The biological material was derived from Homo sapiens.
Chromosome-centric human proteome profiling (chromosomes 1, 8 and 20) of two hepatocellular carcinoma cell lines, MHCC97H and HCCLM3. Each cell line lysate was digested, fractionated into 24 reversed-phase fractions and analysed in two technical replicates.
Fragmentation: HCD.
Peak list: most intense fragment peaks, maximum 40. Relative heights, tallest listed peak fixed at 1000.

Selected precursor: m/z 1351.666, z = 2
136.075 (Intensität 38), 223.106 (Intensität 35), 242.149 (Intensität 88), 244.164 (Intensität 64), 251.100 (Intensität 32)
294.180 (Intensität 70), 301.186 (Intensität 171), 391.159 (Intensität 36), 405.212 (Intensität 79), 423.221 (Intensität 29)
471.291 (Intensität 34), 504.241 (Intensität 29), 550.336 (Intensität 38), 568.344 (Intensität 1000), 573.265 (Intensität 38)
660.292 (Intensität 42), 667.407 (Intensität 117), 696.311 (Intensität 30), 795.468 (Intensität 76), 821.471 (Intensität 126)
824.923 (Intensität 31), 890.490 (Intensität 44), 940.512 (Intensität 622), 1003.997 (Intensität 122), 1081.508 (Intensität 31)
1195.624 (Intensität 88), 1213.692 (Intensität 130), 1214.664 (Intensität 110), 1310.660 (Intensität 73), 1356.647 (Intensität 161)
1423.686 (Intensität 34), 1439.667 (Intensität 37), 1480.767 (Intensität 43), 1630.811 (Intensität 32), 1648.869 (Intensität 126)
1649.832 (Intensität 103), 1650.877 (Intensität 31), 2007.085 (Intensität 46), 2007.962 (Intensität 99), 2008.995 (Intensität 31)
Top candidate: SYLSSSAPSSSPAGLDGSQQGAVPGLGPK (highly likely)
Molecular formula: C115H184N32O43; Calculated mass: 2701.3195 Da; Explained intensity: 53%; Backbone bonds with an ion: 12 of 28; From protein: LIM domain-containing protein 1 (LIMD1, Q9UGP4); Protein's organism: Homo sapiens; Residues whose order the peaks leave open: S1-Y2, L3-A7, P8-S11, P12-A13, G14-L15, G17-Q20, G21-A22, G25-L26, P28-K29
Ions assigned:
136.075 imm(Y)
223.106 a2+
242.149 internal AGL
244.164 y2+
251.100 b2+
301.186 y3+
471.291 y5+
568.344 y6+
667.407 y7+
696.311 b7+
795.468 y9+
824.923 y18++
1003.997 y22++
1195.624 y13+
1310.660 y14+
1480.767 y16+
1630.811 y18-H2O+
1648.869 y18+